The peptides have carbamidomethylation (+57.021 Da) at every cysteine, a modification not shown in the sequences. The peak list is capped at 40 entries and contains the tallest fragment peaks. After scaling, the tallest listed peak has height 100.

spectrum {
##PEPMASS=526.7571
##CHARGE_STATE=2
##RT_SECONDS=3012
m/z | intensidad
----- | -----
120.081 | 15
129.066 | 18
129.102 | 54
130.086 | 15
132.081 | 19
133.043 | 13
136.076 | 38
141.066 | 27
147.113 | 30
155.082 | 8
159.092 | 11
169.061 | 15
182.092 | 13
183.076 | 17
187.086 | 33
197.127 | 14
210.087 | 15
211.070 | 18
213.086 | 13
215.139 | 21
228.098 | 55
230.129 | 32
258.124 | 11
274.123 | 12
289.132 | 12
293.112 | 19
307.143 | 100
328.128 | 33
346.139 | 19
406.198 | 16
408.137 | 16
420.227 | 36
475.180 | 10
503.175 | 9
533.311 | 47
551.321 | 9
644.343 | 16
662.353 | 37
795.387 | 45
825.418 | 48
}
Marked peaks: y(1) +K 147.113; y(4) +YLQ 551.321; y(6) +DE 795.387; b(2) +AW 258.124; y(1)-H2O 129.102; y(1)-NH3 130.086; y(4)-H2O 533.311; y(5)-H2O 662.353; a(2) 230.129; int. EYL 406.198; int. DEY 408.137; Y immonium 136.076; W immonium 159.092
Top hit: AWDEYLQK (confidence 0.90)
Calculated monoisotopic mass: 1051.4975 Da
Mass error: +2.1 ppm
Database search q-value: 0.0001
Protein match: MACPF domain-containing protein (A0A8C4EN75)
Neutral mass: 1051.500 Da

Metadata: Species of origin: Dicentrarchus labrax. Sample details: material: blood serum. Digested with trypsin. The mass spectrometer used for acquisition was Orbitrap Exploris 480.